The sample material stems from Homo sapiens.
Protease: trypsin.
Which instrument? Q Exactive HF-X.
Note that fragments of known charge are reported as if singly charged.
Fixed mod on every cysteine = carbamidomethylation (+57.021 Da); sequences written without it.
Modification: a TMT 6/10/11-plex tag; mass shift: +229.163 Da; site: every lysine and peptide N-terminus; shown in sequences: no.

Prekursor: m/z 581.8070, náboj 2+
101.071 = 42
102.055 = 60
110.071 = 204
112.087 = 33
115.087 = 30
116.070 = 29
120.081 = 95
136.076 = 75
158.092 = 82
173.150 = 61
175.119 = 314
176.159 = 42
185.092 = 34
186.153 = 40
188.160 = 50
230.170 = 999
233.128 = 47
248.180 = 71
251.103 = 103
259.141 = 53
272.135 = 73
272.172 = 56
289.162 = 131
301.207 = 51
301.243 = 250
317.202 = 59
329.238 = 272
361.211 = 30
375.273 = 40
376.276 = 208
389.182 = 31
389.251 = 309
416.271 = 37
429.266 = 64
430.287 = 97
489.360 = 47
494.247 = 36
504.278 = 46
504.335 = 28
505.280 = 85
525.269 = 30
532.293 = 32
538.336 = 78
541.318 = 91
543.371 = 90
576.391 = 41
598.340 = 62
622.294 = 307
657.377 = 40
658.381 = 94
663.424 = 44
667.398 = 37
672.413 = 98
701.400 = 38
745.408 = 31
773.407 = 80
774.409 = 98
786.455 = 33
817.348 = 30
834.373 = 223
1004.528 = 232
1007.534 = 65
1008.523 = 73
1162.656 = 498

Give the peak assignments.
* 175.119 = y1
* 289.162 = y2
* 622.294 = y5
* 834.373 = y7
* 329.238 = b1
* 541.318 = b3
* 598.340 = b4
* 745.408 = b5
* 158.092 = y1-NH3
* 272.135 = y2-NH3
* 817.348 = y7-NH3
* 301.243 = a1
* 102.055 = Imm-E
* 112.087 = Imm-R-NH3
* 120.081 = Imm-F
* 230.170 = intact tag

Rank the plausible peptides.
VPDGFENR (confident)

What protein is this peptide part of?
DNA-directed RNA polymerase III subunit RPC1 (POLR3A, O14802), residues 809 to 816.

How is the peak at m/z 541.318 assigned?
The ion b3 gives the peak at m/z 541.318; it corresponds to the first 3 residues (VPD), charge 1+.

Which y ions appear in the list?
y1, y2, y5 and y7.